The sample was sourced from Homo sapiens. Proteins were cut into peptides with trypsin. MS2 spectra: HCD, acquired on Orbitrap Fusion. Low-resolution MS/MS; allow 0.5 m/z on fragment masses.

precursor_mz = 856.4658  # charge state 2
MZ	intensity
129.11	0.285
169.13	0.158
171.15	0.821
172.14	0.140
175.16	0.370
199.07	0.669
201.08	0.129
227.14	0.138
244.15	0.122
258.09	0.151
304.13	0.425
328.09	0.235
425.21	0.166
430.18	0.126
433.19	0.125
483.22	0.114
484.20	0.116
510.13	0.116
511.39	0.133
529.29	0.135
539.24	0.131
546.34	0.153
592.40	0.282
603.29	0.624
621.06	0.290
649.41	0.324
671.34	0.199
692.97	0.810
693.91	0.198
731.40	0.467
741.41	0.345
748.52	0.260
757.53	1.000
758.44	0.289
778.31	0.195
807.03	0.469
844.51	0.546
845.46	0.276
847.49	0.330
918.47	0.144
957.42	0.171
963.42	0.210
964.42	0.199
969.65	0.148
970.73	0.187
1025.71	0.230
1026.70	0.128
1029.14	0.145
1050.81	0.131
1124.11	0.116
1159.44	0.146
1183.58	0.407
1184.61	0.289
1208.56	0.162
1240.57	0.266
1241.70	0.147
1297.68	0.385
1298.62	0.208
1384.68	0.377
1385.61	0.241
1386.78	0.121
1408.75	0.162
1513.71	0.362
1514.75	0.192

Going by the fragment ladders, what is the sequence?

The precursor at m/z 856.4658, charge 2+, has a neutral mass of 1710.917 Da.

Beginning at water plus a proton (19.018), read the y ions from the C-terminus:
y1 175.16: +156.14 = R
y2 304.13: +128.97 = E
y3 433.19: +129.06 = E
y4 546.34: +113.15 = L/I
y5 603.29: +56.95 = G
y6 731.40: +128.11 = K/Q
y7 844.51: +113.11 = L/I
y8 957.42: +112.91 = L/I
y10 1183.58: +226.16 = a gap that fits E + P, or L/I + L/I (order open)
y11 1240.57: +56.99 = G
y12 1297.68: +57.11 = G
y13 1384.68: +87.00 = S
y14 1513.71: +129.03 = E
Taking the last y ion from MH+ leaves 198.21 = a gap that fits P + T, or V + V (order open)

b fragments, read from the N-terminus, starting with one proton (1.007):
b2 199.07: +198.06 = a gap that fits P + T, or V + V (order open)
b3 328.09: +129.02 = E
b 529.29: +201.20 = a gap that fits N + S (order open)
b 1408.75: +879.46 = a gap that this step does not resolve
From the last b ion to the whole peptide (MH+ - H2O): 285.16 = a gap that fits E + R, or V + W (order open)

These steps get as far as [198.06 Da]ESGG[226.16 Da]LL(K/Q)GLEER, leaving the gaps open. Mass does not tell L from I, so L stands for either.

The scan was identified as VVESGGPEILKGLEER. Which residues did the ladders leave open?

VV weighs 198.137, for the gap of 198.06.
PE weighs 226.095, for the gap of 226.16.
The whole peptide comes to 1710.915 Da, against 1710.917 measured.

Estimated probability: 99%
Fragment matches: 171.15 a2, 175.16 y1, 199.07 b2, 304.13 y2, 328.09 b3, 433.19 y3, 529.29 b6, 546.34 y4, 592.40 y10++, 603.29 y5, 621.06 y11++, 649.41 y12++, 692.97 y13++, 731.40 y6, 748.52 y14-H2O++, 757.53 y14++, 807.03 y15++, 844.51 y7, 845.46 y7 isotope, 847.49 p-H2O++, 957.42 y8, 963.42 b10-H2O, 1183.58 y10, 1184.61 y10 isotope, 1240.57 y11, 1241.70 y11 isotope, 1297.68 y12, 1298.62 y12 isotope, 1384.68 y13, 1385.61 y13 isotope, 1408.75 b14, 1513.71 y14, 1514.75 y14 isotope